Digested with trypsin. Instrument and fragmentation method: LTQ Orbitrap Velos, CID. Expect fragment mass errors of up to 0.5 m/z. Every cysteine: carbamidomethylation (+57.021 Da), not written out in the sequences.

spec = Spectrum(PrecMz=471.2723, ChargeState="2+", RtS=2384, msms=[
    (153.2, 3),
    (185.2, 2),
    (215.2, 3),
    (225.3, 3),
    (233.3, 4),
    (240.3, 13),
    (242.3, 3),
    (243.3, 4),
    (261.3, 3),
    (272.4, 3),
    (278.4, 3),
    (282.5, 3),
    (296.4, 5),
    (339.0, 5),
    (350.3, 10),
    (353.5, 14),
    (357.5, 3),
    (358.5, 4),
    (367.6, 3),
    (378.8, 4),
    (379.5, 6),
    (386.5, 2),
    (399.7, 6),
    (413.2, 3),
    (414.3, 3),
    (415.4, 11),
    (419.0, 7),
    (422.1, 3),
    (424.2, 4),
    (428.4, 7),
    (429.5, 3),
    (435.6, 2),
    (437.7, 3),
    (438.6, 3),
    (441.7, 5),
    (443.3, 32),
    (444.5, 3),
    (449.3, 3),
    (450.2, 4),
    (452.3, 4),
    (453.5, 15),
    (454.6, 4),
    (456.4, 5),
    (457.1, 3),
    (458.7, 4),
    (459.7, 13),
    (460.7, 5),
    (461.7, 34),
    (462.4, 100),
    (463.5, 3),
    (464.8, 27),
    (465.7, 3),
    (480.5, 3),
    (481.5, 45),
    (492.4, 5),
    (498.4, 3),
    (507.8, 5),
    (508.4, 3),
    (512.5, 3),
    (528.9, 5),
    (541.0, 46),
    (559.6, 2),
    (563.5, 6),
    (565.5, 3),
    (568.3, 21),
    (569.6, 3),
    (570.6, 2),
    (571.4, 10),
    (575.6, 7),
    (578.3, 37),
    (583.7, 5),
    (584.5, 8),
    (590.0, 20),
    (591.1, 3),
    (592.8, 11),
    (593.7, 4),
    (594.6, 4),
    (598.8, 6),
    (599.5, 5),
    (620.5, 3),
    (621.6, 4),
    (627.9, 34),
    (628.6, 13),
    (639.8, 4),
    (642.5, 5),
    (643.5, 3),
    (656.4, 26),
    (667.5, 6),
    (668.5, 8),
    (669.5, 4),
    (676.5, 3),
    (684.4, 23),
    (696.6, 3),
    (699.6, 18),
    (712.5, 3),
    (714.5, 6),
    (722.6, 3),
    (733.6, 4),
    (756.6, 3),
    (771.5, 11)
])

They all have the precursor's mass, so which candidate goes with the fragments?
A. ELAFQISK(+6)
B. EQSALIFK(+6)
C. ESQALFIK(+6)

Select A (ELAFQISK(+6)). Per candidate, the matched b and y ions number 9 for A, 5 for B and 4 for C.

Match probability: 99%
Marked peaks:
  462.4 prec-18^2
  481.5 y(4)
  443.3 b(4)-18
  684.4 b(6)-18
  699.6 y(6)
  353.5 y(3)
  628.6 y(5)
  240.3 y(2)
  771.5 b(7)-18
  571.4 b(5)-18
  350.3 y(6)^2
  296.4 b(3)-18
  243.3 b(2)
  215.2 a(2)
  153.2 y(1)
  444.5 b(4)-18+i
  225.3 b(2)-18